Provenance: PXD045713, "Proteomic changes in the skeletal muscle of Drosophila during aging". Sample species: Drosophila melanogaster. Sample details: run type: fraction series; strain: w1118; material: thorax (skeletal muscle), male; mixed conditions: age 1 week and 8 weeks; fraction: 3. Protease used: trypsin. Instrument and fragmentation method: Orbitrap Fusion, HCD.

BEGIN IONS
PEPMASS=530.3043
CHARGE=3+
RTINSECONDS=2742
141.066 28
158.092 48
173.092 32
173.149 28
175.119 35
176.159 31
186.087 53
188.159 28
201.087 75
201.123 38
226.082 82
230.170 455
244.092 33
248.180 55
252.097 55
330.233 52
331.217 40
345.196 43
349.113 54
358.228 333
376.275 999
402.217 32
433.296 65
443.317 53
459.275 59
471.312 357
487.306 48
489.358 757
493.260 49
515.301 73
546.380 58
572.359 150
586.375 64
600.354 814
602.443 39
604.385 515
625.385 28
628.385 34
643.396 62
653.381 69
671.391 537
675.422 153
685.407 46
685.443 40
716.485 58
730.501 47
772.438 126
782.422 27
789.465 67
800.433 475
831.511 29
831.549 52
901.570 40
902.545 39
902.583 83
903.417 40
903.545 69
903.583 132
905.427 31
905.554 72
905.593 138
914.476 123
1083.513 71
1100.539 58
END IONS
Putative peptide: (tmt)-QLEAENADLK(tmt)
Match confidence: 0.99
Modified residues: a TMT 6/10/11-plex tag on the N-terminus and a TMT 6/10/11-plex tag on K10; Monoisotopic mass: 1587.8874 Da; Mass error: +2.3 ppm; Bonds covered: 9 of 9; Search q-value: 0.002; Protein: Aluminum tubes, isoform G (alt, Q960Y8); Protein's organism: Drosophila melanogaster; Neutral mass: 1587.891 Da; Order not shown by the fragments: none
Peak labels:
- 376.275: y1
- 489.358: y2
- 604.385: y3
- 675.422: y4
- 789.465: y5
- 358.228: b1
- 471.312: b2
- 600.354: b3
- 671.391: b4
- 800.433: b5
- 914.476: b6
- 1100.539: b8
- 586.375: y3-H2O
- 772.438: y5-NH3
- 653.381: b4-H2O
- 782.422: b5-H2O
- 1083.513: b8-NH3
- 330.233: a1
- 443.317: a2
- 572.359: a3
- 643.396: a4
- 158.092: internal NA-CO
- 173.092: internal EA-CO
- 186.087: internal NA
- 201.087: internal EA
- 226.082: internal EN-H2O
- 244.092: internal EN
- 230.170: cleaved tag